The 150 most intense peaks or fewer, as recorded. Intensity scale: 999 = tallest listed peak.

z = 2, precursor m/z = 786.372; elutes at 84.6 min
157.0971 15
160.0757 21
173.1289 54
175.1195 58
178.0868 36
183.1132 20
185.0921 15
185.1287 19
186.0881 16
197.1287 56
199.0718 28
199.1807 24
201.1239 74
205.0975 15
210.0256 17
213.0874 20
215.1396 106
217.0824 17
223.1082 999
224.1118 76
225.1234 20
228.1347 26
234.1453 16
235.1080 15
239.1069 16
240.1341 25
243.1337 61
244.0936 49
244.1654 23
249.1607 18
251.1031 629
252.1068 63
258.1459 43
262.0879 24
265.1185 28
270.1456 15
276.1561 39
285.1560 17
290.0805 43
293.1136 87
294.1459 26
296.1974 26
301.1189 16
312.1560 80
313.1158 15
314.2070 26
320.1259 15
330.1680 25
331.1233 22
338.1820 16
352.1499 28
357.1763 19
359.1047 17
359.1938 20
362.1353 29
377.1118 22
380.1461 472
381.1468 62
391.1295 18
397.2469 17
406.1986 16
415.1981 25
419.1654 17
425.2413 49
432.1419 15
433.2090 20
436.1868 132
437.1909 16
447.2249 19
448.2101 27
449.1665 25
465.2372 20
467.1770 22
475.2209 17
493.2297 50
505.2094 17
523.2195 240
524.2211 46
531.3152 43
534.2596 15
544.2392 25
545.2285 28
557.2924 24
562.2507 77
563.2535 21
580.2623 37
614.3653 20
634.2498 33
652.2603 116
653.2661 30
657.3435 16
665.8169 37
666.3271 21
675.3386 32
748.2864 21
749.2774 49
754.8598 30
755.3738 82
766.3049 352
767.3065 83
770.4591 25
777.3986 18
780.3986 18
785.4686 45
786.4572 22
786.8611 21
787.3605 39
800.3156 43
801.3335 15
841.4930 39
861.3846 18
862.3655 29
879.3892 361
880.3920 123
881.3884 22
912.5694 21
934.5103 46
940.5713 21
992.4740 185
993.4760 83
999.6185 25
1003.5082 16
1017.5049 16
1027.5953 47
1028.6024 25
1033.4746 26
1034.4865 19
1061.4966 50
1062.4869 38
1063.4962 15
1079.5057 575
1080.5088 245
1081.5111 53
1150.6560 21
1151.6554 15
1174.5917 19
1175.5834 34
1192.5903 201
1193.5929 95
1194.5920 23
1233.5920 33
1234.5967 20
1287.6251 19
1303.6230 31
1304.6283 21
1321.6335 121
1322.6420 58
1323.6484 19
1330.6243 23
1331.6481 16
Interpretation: SYEISLLNESC[+57.0215]EK
Certainty: secure
Modifications: carbamidomethylation on C11
Monoisotopic mass: 1570.7185 Da
Intensity explained: 79%
Backbone bonds with an ion: 10 of 12
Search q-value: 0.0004
Neutral mass: 1570.729 Da
Order not fixed by the main ion series: S1-Y2, E12-K13
Marked peaks: a2 at 223.1082; b2 at 251.1031; y9 at 1079.5057; b3 at 380.1461; y7 at 879.3892; y6 at 766.3049; y9 13C at 1080.5088; y4 at 523.2195; y10 at 1192.5903; y8 at 992.4740; y3 at 436.1868; y7 13C at 880.3920; y11 at 1321.6335; y5 at 652.2603; EI-CO internal at 215.1396; y10 13C at 1193.5929; YE internal at 293.1136; y6 13C at 767.3065; y8 13C at 993.4760; EIS-H2O internal at 312.1560; b5-H2O at 562.2507; a2 13C at 224.1118; IS internal at 201.1239; b2 13C at 252.1068; b3 13C at 381.1468; EI internal at 243.1337; y11 13C at 1322.6420; IS-CO internal at 173.1289; y9 13C2 at 1081.5111; y9-H2O at 1061.4966; b4 at 493.2297; NE internal at 244.0936; y6-NH3 at 749.2774; y4 13C at 524.2211; C[+57.0215]E internal at 290.0805; y2-H2O at 258.1459; y2 at 276.1561; y9-NH3 at 1062.4869; b5 at 580.2623; y5-H2O at 634.2498; b6-H2O at 675.3386; y11-H2O at 1303.6230; y5 13C at 653.2661; y7-NH3 at 862.3655; b3-H2O at 362.1353; ES-H2O internal at 199.0718; a3 at 352.1499; YE-CO internal at 265.1185; LN internal at 228.1347; ISL internal at 314.2070; ISL-H2O internal at 296.1974; EIS internal at 330.1680; C[+57.0215]E-CO internal at 262.0879; y10 13C2 at 1194.5920; y7 13C2 at 881.3884; ESC[+57.0215] internal at 377.1118; NES internal at 331.1233; b5-H2O 13C at 563.2535; y11-H2O 13C at 1304.6283; a4 at 465.2372; IS-H2O internal at 183.1132; EI-H2O internal at 225.1234; LNE internal at 357.1763; y11 13C2 at 1323.6484; y7-H2O at 861.3846; b4-H2O at 475.2209; ES internal at 217.0824; ESC[+57.0215]-H2O internal at 359.1047; y4-H2O at 505.2094; y3 13C at 437.1909; YEI internal at 406.1986; NES-H2O internal at 313.1158; y9-NH3 13C at 1063.4962

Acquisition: Digestion was done with trypsin. The instrument in this experiment was Q Exactive.